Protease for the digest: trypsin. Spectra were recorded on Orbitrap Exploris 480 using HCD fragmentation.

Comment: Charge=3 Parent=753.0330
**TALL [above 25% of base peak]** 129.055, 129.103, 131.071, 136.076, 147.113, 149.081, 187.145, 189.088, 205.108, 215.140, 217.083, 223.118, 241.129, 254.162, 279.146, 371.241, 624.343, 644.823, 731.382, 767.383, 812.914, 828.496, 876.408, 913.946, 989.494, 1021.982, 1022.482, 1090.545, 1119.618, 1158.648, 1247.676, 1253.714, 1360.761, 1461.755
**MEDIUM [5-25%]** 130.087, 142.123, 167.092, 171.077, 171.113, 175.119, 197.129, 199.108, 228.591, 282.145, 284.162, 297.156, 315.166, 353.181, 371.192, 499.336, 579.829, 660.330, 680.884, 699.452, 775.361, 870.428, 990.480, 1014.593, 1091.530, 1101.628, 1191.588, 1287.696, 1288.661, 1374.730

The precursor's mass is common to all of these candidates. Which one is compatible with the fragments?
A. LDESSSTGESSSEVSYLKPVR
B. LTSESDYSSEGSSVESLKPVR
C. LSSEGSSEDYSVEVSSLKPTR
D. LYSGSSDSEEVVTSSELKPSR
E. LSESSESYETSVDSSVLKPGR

Answer B: LTSESDYSSEGSSVESLKPVR. b and y ions matched in the spectrum: 3 for A, 18 for B, 1 for C, 1 for D and 3 for E.

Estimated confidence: very strong
Explained peaks:
y1 175.12
y3 371.24
y4 499.34
y6 699.45
y7 828.50
y9 1014.59
y10 1101.63
y11 1158.65
y11^2+ 579.83
y12 1287.70
y13 1374.73
y14 1461.76
y14^2+ 731.38
y15^2+ 812.91
y16^2+ 870.43
y17^2+ 913.95
y19^2+ 1021.98
b2 215.14
b2-H2O 197.13
b3-H2O 284.16
a2 187.15
immonium Y 136.08
y19^2+ isotope 1022.48